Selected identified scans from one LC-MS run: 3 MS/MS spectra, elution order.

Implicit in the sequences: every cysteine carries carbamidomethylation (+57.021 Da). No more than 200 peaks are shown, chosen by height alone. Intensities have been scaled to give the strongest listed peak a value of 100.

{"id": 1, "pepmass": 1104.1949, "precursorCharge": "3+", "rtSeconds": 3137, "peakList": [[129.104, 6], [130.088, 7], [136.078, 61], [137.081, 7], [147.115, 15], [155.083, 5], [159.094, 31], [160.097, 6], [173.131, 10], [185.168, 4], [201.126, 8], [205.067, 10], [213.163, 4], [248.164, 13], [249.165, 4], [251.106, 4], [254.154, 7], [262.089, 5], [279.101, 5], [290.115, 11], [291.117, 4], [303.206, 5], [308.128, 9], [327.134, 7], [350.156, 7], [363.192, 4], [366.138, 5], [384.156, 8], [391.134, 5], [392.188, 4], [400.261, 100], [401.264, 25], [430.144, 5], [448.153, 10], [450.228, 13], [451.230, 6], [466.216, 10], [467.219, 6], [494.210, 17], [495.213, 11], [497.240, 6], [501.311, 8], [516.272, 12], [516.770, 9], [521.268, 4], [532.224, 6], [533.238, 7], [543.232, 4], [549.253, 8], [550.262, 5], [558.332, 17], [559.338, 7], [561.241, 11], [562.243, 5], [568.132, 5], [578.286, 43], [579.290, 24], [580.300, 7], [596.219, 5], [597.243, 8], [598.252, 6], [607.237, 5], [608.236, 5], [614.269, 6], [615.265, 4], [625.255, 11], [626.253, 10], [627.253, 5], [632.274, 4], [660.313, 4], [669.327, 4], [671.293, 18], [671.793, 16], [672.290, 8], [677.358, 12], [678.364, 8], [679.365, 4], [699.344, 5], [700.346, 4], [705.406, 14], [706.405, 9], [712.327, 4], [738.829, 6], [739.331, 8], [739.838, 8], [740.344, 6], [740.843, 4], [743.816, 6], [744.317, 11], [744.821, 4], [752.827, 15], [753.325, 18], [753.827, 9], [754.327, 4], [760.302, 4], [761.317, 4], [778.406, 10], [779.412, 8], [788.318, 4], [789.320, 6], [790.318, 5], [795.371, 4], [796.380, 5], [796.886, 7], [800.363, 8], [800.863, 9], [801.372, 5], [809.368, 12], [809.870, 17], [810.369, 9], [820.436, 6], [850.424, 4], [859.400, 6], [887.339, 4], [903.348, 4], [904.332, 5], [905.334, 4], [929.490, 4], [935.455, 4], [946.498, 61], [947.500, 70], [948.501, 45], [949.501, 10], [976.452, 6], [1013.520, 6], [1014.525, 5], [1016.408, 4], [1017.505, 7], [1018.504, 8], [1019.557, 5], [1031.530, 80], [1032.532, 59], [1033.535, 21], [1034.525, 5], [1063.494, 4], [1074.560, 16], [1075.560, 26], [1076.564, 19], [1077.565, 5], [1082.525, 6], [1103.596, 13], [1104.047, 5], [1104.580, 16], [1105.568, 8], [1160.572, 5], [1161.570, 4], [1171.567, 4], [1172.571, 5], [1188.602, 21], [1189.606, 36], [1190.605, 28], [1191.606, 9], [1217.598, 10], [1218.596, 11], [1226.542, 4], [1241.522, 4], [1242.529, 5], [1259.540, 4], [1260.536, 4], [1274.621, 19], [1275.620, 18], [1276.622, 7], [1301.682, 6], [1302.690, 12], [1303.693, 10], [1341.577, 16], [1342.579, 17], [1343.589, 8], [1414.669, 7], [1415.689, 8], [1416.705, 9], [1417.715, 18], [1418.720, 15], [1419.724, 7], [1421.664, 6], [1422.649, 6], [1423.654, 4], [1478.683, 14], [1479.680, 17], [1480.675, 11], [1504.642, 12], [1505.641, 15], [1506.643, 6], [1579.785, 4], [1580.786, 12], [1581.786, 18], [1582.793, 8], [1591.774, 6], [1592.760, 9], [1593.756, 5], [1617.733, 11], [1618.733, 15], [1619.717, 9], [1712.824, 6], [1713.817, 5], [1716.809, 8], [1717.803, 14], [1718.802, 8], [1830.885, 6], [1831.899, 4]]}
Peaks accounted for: 147.115 y1 +K; 303.206 y3 +GV; 400.261 y4 +P; 501.311 y5 +T; 558.332 y6 +G; 705.406 y7 +F; 820.436 y8 +D; 1031.530 y10 +PN; 516.272 y10++; 1160.572 y11 +E; 1217.598 y12 +G; 1274.621 y13 +G; 1421.664 y14 +M(+15.99); 1478.683 y15 +G; 1591.774 y16 +L; 796.380 y16++; 201.126 b2 +TV; 669.327 b6; 976.452 b9 +GSY; 1063.494 b10 +S; 1226.542 b11 +Y; 1341.577 b12 +D; 671.293 b12++; 1504.642 b13 +Y; 752.827 b13++; 1617.733 b14 +L; 809.368 b14++; 1716.809 b15 +V; 129.104 y1-H2O; 130.088 y1-NH3; 1013.520 y10-H2O; 795.371 b8-H2O; 743.816 b13-H2O++; 800.363 b14-H2O++; 173.131 a2; 254.154 internal PGV; 262.089 internal GM(+15.99)G; 308.128 internal GSY; 327.134 internal PND; 366.138 internal SYD; 391.134 internal M(+15.99)GGE; 392.188 internal DYL; 632.274 internal PNDFGT; 136.078 immonium Y; 137.081 immonium Y isotope; 401.264 y4 isotope; 516.770 y10++ isotope; 559.338 y6 isotope; 671.793 b12++ isotope; 672.290 b12++ 2nd isotope; 706.405 y7 isotope; 744.317 b13-H2O++ isotope; 744.821 b13-H2O++ 2nd isotope; 753.325 b13++ isotope; 753.827 b13++ 2nd isotope; 754.327 b13++ 3rd isotope; 796.886 y16++ isotope; 800.863 b14-H2O++ isotope; 801.372 b14-H2O++ 2nd isotope; 809.870 b14++ isotope; 810.369 b14++ 2nd isotope; 1014.525 y10-H2O isotope; 1032.532 y10 isotope; 1033.535 y10 2nd isotope; 1161.570 y11 isotope; 1218.596 y12 isotope; 1275.620 y13 isotope; 1276.622 y13 2nd isotope; 1342.579 b12 isotope; 1343.589 b12 2nd isotope; 1479.680 y15 isotope; 1480.675 y15 2nd isotope; 1505.641 b13 isotope; 1506.643 b13 2nd isotope; 1618.733 b14 isotope; 1717.803 b15 isotope; 1718.802 b15 2nd isotope
Ranking:
1. TVTTEHGSYSYDYLVLGM(+15.99)GGEPNDFGTPGVK at M+3 [99%]
Formula: C146H215N35O51S; Explained intensity: 46%; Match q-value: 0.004; Protein match: NADH:ubiquinone reductase (non-electrogenic) (RAK27_12665, A0AAW9KBH1); Species: Carnobacterium maltaromaticum

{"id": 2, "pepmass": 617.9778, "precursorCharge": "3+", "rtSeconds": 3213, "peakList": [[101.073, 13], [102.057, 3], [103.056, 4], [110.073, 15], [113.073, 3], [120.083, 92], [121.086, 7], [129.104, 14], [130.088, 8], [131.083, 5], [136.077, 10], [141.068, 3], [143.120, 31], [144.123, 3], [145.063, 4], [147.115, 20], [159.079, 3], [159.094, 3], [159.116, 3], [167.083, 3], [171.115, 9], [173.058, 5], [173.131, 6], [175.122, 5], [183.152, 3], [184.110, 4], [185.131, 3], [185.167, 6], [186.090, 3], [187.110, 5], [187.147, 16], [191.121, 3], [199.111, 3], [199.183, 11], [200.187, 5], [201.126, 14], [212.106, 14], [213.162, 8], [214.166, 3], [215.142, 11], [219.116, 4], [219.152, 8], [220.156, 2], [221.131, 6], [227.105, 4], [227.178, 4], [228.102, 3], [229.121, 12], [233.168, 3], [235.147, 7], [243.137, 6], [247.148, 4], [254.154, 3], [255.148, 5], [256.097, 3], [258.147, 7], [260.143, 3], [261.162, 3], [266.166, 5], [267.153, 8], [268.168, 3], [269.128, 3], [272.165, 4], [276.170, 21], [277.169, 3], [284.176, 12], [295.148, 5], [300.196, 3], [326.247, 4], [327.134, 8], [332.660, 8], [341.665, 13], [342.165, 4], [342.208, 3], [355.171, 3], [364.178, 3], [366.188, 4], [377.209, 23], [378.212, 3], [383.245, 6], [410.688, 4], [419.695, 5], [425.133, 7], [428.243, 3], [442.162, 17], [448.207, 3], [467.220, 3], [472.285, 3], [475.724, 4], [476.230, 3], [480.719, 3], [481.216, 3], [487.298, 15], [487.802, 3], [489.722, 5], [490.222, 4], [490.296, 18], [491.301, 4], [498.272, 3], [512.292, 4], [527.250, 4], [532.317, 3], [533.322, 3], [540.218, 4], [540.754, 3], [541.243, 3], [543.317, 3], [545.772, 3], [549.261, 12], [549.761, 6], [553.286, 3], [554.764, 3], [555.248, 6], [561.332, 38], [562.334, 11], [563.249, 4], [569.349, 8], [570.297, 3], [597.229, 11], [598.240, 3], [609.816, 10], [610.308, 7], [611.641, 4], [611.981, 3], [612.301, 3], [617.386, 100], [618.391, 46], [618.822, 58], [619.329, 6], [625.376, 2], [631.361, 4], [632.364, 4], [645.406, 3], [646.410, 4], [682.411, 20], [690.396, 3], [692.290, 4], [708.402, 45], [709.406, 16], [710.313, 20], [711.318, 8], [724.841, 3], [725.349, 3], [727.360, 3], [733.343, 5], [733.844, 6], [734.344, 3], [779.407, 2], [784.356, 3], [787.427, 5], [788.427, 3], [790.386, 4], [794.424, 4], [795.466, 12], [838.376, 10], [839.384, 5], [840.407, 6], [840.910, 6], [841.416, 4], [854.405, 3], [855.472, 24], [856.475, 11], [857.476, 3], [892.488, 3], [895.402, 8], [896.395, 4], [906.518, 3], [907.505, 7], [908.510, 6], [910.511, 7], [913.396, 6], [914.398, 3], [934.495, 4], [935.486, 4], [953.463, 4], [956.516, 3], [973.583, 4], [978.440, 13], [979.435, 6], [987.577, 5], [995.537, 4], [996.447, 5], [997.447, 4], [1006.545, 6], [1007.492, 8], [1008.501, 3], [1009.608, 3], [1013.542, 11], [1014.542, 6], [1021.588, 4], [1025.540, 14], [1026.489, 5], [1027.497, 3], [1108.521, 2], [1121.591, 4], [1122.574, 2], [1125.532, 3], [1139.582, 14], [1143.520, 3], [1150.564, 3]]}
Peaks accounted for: 147.115 y1 +K; 377.209 y3 +TE; 490.296 y4 +L; 561.332 y5 +A; 708.402 y6 +F; 855.472 y7 +F; 428.243 y7++; 956.516 y8 +T; 1013.542 y9 +G; 173.058 b2 +DG; 540.218 b5 +TEH; 597.229 b6 +G; 710.313 b7 +I; 838.376 b8 +Q; 419.695 b8++; 895.402 b9 +G; 448.207 b9++; 996.447 b10 +T; 1143.520 b11 +F; 129.104 y1-H2O; 130.088 y1-NH3; 258.147 y2-H2O; 472.285 y4-H2O; 543.317 y5-H2O; 272.165 y5-H2O++; 690.396 y6-H2O; 995.537 y9-H2O; 498.272 y9-H2O++; 256.097 b3-H2O; 410.688 b8-H2O++; 978.440 b10-H2O; 489.722 b10-H2O++; 145.063 a2; 611.641 precursor-H2O+++; 131.083 internal GT-CO; 141.068 internal GT-H2O; 143.120 internal GI-CO; 159.079 internal GT; 171.115 internal GI; 185.131 internal AL; 186.090 internal QG; 187.147 internal LT-CO; 191.121 internal FA-CO; 215.142 internal LT; 219.116 internal FA; 267.153 internal FF-CO; 295.148 internal FF; 366.188 internal FFA; 101.073 immonium Q; 102.057 immonium E; 110.073 immonium H; 120.083 immonium F; 121.086 immonium F isotope; 144.123 internal GI-CO isotope; 378.212 y3 isotope; 490.222 b10-H2O++ isotope; 491.301 y4 isotope; 562.334 y5 isotope; 709.406 y6 isotope; 711.318 b7 isotope; 839.384 b8 isotope; 856.475 y7 isotope; 857.476 y7 2nd isotope; 979.435 b10-H2O isotope; 997.447 b10 isotope; 1014.542 y9 isotope
Ranking:
1. DGTEHGIQGTFFALTEK at M+1 [99%]
Formula: C82H123N21O28; Explained intensity: 42%; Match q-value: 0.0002; Protein match: Uncharacterized protein (RAK27_10170, A0AAW9JRC7); Species: Carnobacterium maltaromaticum

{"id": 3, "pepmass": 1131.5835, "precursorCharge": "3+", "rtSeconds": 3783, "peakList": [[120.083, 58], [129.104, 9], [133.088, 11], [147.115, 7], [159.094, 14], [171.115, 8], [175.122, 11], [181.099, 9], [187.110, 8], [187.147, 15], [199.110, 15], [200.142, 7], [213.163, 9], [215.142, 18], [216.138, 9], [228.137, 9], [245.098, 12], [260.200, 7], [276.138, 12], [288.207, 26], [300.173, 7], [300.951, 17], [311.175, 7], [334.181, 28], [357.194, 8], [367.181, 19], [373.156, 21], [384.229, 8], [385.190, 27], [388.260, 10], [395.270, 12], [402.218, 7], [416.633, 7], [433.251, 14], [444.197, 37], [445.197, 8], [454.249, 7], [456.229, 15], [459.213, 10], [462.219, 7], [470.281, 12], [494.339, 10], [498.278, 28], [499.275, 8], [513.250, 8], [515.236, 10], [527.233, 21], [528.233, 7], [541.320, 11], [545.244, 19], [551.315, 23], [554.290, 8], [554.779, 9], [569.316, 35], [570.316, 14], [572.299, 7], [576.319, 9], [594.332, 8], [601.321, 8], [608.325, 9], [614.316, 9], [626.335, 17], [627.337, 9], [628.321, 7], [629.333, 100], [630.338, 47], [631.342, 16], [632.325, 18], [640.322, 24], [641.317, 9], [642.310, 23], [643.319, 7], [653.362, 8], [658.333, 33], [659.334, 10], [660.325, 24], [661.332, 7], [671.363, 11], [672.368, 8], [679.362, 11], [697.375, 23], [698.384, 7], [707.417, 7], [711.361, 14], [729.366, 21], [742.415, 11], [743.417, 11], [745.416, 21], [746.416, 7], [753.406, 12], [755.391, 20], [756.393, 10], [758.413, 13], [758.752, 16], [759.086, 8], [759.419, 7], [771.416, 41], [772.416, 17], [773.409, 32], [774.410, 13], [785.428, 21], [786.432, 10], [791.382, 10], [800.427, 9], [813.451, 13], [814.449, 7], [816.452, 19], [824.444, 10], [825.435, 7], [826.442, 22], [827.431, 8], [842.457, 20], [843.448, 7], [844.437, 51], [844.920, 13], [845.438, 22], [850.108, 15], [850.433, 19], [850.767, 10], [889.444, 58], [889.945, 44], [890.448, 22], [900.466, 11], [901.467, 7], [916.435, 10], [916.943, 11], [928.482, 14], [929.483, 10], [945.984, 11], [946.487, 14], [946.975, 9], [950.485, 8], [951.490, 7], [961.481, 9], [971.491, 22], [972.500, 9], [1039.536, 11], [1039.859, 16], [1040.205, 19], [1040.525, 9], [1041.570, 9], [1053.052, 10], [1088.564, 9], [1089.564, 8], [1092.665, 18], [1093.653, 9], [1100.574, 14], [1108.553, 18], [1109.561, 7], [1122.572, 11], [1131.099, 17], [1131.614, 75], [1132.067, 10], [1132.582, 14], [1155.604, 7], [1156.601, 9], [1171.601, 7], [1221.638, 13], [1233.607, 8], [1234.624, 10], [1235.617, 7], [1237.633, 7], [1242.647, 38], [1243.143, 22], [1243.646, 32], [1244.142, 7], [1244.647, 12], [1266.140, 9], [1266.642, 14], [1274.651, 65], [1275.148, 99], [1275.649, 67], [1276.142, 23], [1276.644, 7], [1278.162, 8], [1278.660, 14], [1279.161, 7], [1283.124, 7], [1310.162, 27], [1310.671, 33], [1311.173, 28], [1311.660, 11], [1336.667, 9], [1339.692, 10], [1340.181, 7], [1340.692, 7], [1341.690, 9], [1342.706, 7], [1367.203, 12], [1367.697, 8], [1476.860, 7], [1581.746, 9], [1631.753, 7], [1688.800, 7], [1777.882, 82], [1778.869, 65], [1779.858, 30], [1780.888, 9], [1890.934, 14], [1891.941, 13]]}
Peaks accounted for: 147.115 y1 +K; 260.200 y2 +L; 388.260 y3 +Q; 551.315 y4 +Y; 785.428 y6 +YA; 900.466 y7 +D; 971.491 y8 +A; 1108.553 y9 +H; 554.779 y9++; 1221.638 y10 +L; 1336.667 y11 +D; 1581.746 y13 +NM; 791.382 y13++; 1777.882 y15 +PV; 889.444 y15++; 1890.934 y16 +I; 945.984 y16++; 1053.052 y18++ +TI; 1088.564 y19++ +A; 1274.651 y22++ +PM(+15.99)Q; 1310.162 y23++ +A; 1039.536 y27+++; 276.138 b3 +GAF; 660.325 b6 +PTW; 773.409 b7 +L; 844.437 b8 +A; 129.104 y1-H2O; 1242.647 y22-CH4SO++; 1266.140 y22-NH3++; 1278.162 y23-CH4SO++; 456.229 b5-H2O; 642.310 b6-H2O; 755.391 b7-H2O; 826.442 b8-H2O; 1237.633 b23-H2O++; 632.325 a6; 745.416 a7; 816.452 a8; 311.175 internal PVN; 367.181 internal PTW-H2O; 373.156 internal PM(+15.99)Q; 385.190 internal PTW; 444.197 internal APM(+15.99)Q; 498.278 internal PTWL; 545.244 internal PM(+15.99)QAT; 569.316 internal PTWLA; 658.333 internal PM(+15.99)QATI; 120.083 immonium F; 159.094 immonium W; 445.197 internal APM(+15.99)Q isotope; 570.316 internal PTWLA isotope; 643.319 b6-H2O isotope; 659.334 internal PM(+15.99)QATI isotope; 661.332 b6 isotope; 746.416 a7 isotope; 756.393 b7-H2O isotope; 774.410 b7 isotope; 786.432 y6 isotope; 845.438 b8 isotope; 889.945 y15++ isotope; 890.448 y15++ 2nd isotope; 901.467 y7 isotope; 946.487 y16++ isotope; 972.500 y8 isotope; 1109.561 y9 isotope; 1243.143 y22-CH4SO++ isotope; 1243.646 y22-CH4SO++ 2nd isotope; 1244.142 y22-CH4SO++ 3rd isotope; 1266.642 y22-NH3++ isotope; 1275.148 y22++ isotope; 1275.649 y22++ 2nd isotope; 1276.142 y22++ 3rd isotope; 1278.660 y23-CH4SO++ isotope; 1279.161 y23-CH4SO++ 2nd isotope; 1310.671 y23++ isotope; 1311.173 y23++ 2nd isotope; 1891.941 y16 isotope
Ranking:
1. GAFPTWLAPM(+15.99)QATIIPVNMDLHADYAYQLK at M+1 [99%]
Formula: C157H235N37O43S2; Explained intensity: 50%; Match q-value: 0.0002; Protein match: Threonine--tRNA ligase (thrS, A0AAW9KAG6); Species: Carnobacterium maltaromaticum

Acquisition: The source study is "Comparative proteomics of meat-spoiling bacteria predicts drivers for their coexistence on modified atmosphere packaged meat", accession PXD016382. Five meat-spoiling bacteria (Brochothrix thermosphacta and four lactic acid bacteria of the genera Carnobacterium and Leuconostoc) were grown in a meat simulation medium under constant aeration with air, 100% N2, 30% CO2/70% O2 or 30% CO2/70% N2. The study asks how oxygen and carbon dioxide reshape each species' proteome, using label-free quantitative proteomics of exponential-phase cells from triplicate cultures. Sample conditions: material: bacterial cells; medium: meat simulation medium; time: exponential growth phase. Proteolytic enzyme: trypsin. Fragmentation by HCD; spectra measured on Q Exactive HF-X.